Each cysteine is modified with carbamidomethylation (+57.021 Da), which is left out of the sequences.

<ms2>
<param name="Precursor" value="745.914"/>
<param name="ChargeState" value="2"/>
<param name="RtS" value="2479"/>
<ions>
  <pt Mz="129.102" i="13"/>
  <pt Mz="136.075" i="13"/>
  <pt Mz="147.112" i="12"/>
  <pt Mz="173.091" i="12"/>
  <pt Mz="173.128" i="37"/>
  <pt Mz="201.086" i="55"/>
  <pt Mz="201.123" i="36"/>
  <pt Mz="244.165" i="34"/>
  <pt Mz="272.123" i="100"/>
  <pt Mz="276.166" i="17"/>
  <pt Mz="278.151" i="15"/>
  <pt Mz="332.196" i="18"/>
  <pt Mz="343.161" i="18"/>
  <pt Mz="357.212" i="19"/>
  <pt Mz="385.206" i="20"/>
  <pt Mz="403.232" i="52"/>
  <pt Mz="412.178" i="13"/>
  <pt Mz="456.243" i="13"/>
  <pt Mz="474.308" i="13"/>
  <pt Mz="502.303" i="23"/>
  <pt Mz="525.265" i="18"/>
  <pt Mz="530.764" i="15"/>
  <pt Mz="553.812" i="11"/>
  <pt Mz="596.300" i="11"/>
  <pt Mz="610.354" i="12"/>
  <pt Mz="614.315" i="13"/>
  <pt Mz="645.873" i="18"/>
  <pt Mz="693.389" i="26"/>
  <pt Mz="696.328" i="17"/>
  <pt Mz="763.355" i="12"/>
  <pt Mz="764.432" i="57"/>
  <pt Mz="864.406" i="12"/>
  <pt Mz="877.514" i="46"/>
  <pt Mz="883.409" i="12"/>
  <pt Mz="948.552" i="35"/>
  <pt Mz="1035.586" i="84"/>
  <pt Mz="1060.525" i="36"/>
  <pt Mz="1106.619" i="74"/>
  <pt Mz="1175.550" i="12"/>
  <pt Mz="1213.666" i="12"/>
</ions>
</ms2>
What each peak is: 147.112 -> y1+ | 278.151 -> y2+ | 693.389 -> y6+ | 764.432 -> y7+ | 877.514 -> y8+ | 948.552 -> y9+ | 1035.586 -> y10+ | 1106.619 -> y11+ | 553.812 -> y11++ | 610.354 -> y12++ | 645.873 -> y13++ | 201.086 -> b2+ | 272.123 -> b3+ | 385.206 -> b4+ | 456.243 -> b5+ | 614.315 -> b7+ | 1213.666 -> b13+ | 129.102 -> y1-H2O+ | 525.265 -> b6-H2O+ | 596.300 -> b7-H2O+ | 173.091 -> a2+ | 357.212 -> a4+
Top candidate: AEALASAIASTKVMK (confidence 99%)
Elemental formula: C64H115N17O21S
Cleavages seen: 10 of 14
Species: Homo sapiens
Order not shown by the fragments: A1-E2, S10-V13

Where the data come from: The sample originates from Homo sapiens. Enzyme used for proteolysis: trypsin. The technique used to fragment the peptides was HCD.